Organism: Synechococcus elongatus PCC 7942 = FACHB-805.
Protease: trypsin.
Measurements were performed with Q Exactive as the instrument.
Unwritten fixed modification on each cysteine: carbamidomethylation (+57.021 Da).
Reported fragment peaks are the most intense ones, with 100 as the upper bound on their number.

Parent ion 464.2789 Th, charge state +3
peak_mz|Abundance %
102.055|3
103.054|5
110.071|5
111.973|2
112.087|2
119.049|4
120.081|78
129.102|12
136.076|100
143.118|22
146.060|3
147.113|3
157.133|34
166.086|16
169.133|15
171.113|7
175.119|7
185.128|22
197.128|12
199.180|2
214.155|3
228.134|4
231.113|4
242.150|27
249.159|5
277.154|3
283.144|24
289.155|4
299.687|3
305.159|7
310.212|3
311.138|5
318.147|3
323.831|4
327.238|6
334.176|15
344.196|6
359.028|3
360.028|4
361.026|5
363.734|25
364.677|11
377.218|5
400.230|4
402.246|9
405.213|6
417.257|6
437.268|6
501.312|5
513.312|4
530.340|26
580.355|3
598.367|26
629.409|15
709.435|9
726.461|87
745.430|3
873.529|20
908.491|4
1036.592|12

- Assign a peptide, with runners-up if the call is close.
  #1 IAGIYFPVLNRK	0.99

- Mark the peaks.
  112.087	immonium R-NH3
120.081	immonium F
129.102	y1-H2O
136.076	immonium Y
143.118	int(GI-CO)
147.113	y1
157.133	a2
169.133	int(PV-CO)
171.113	int(GI)
185.128	b2
197.128	int(PV)
214.155	a3
228.134	int(LN)
242.150	b3
249.159	int(IY-CO)
277.154	int(IY)
283.144	int(YF-CO)
310.212	int(PVL)
311.138	int(YF)
334.176	int(GIY)
344.196	int(FPV)
363.734	y6^2
400.230	y3-NH3
405.213	int(AGIY)
417.257	y3
437.268	y7^2
513.312	y4-NH3
530.340	y4
580.355	int(PVLNR)
629.409	y5
709.435	y6-NH3
726.461	y6
873.529	y7
1036.592	y8